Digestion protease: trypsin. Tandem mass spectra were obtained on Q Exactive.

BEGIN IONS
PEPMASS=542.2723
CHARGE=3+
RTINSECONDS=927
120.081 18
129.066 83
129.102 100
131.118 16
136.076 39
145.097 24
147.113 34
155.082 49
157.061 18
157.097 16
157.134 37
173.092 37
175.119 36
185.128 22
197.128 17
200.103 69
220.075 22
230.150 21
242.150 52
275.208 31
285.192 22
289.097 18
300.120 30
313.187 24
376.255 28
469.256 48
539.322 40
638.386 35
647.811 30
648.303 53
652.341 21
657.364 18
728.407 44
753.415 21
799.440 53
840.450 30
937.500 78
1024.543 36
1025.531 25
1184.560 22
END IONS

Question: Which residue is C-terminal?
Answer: Lysine [K].

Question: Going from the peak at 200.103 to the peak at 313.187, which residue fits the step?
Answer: The gap is 113.084, which matches leucine or isoleucine (L/I), residue mass 113.084.

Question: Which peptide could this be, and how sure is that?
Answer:
1. AGALQC(cam)SPSDVYTKK, 0.99

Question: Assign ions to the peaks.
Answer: b2+ (129.066), y1-H2O+ (129.102), Imm-Y (136.076), y1+ (147.113), internal AL-CO (157.134), internal AL (185.128), b3+ (200.103), internal TK (230.150), internal LQ (242.150), y2+ (275.208), a4+ (285.192), internal QC(cam) (289.097), internal PSD (300.120), b4+ (313.187), y3+ (376.255), y8++ (469.256), y4+ (539.322), y5+ (638.386), y11-H2O++ (647.811), y11-NH3++ (648.303), y6+ (753.415), y7+ (840.450), y8+ (937.500), y9+ (1024.543), y10+ (1184.560)

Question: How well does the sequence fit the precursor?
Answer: The error is +1.5 ppm relative to the theoretical m/z of 542.2715.

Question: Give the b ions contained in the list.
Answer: b2, b3 and b4.